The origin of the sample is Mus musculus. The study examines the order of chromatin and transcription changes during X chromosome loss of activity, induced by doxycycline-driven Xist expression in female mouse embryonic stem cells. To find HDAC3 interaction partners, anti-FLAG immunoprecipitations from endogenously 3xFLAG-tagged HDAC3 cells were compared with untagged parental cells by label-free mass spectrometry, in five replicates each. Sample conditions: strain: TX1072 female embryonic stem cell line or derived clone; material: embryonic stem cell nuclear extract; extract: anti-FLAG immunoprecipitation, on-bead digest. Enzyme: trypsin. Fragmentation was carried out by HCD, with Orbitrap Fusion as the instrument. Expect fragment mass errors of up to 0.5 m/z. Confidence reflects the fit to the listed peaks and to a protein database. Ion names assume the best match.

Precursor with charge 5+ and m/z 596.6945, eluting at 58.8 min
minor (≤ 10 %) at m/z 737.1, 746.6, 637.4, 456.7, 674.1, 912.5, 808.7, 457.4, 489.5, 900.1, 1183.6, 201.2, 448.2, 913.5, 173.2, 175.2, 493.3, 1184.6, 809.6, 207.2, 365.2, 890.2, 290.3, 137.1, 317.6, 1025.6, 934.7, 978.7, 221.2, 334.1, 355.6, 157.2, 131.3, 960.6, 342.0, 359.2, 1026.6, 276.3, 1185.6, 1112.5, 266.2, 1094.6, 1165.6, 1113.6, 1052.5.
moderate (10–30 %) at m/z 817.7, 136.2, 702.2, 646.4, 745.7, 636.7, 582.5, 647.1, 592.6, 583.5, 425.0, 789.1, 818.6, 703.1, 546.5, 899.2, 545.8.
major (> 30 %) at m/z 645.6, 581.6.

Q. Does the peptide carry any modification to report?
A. No.

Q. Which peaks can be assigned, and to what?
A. 175.2 [y1], 365.2 [y3], 493.3 [y4], 581.6 [y10²⁺], 645.6 [y11²⁺], 789.1 [y14²⁺], 817.7 [y15²⁺], 899.2 [y16²⁺], 934.7 [y17²⁺], 266.2 [b2], 290.3 [b5²⁺], 912.5 [b8], 456.7 [b8²⁺], 1025.6 [b9], 1112.5 [b10], 1183.6 [b11], 592.6 [b11²⁺], 157.2 [y1-H2O], 702.2 [y12²⁺ or b13²⁺], 737.1 [b14-H2O²⁺ or y13-NH3²⁺], 745.7 [y13²⁺ or b14²⁺], 136.2 [immonium Y], 913.5 [b8 isotope], 1026.6 [b9 isotope], 1113.6 [b10 isotope], 1184.6 [b11 isotope]

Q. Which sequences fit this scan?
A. {"KHEALMSDLSAYGSSIQALREQAQSCR": 0.99}

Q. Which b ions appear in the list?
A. b2, b5, b8, b9, b10 and b11.

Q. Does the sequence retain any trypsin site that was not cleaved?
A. Total missed: 2 (after K1 and R20).

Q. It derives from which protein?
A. Spectrin alpha chain, non-erythrocytic 1 (Sptan1, P16546), residues 931 to 957.

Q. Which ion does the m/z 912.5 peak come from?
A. Ion b8 is the peak at m/z 912.5: the first 8 residues (KHEALMSD), charge 1+.